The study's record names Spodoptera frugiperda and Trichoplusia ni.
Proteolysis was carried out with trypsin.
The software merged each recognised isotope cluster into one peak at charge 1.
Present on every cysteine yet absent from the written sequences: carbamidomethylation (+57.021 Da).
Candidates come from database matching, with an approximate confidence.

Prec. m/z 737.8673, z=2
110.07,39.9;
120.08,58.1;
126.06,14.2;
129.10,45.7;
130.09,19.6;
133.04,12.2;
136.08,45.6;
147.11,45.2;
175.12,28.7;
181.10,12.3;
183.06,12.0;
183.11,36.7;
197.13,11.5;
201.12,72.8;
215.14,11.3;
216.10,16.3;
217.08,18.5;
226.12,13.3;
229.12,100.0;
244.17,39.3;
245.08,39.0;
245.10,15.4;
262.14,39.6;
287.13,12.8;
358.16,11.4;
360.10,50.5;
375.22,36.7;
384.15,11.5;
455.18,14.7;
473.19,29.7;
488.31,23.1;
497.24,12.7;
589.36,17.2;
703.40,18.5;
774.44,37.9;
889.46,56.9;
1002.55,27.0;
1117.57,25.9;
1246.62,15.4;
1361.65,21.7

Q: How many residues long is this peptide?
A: 13 residues in total.

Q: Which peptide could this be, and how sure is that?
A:
1. IDEDLDANTLLDK, near certain

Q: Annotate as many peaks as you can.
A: y1 at 147.11, y2 at 262.14, y3 at 375.22, y4 at 488.31, y5 at 589.36, y6 at 703.40, y7 at 774.44, y8 at 889.46, y9 at 1002.55, y10 at 1117.57, y11 at 1246.62, y12 at 1361.65, b2 at 229.12, b3 at 358.16, b4 at 473.19, y1-H2O at 129.10, y1-NH3 at 130.09, b4-H2O at 455.18, a2 at 201.12, int(TL-H2O) at 197.13, int(TL) at 215.14, int(NT) at 216.10, int(DE-CO) at 217.08, int(DE) at 245.08, int(ANT) at 287.13, int(DED) at 360.10

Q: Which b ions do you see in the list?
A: b2, b3 and b4.